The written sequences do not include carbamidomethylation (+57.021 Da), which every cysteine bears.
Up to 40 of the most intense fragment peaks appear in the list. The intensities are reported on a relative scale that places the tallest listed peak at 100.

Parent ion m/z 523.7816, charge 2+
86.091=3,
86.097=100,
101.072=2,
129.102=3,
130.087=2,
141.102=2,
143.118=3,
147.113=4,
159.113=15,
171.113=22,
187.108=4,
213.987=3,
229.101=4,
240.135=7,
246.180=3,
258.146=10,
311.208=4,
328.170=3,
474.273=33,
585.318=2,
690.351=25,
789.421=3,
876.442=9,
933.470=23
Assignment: IGSVSEPMVK
Match confidence: secure
Other possibilities: nothing close
Mods: none; Chemical formula: C45H79N11O15S; Calculated monoisotopic mass: 1045.5478 Da; Intensity explained: 95%; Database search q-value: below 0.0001; Residues whose order the peaks leave open: S5-E6, P7-M8
Peak assignments:
mz,ion
86.097,imm. L/I
129.102,y_1-H2O
130.087,y_1-NH3
143.118,a_2
147.113,y_1
159.113,int. SV-CO
171.113,b_2
187.108,int. SV
229.101,int. PM
240.135,b_3-H2O
246.180,y_2
258.146,b_3
328.170,int. PMV
474.273,y_4
585.318,y_5-H2O
690.351,y_6
789.421,y_7
876.442,y_8
933.470,y_9

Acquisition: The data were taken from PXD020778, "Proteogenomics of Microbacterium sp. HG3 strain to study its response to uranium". Source species: Microbacterium sp. Proteins were separated by SDS-PAGE, gel bands were excised and digested with trypsin, and peptides were analysed by nanoLC-MS/MS with a 180-min gradient on a Q Exactive HF. Digestion enzyme: trypsin. Note that the instrument was Q Exactive HF.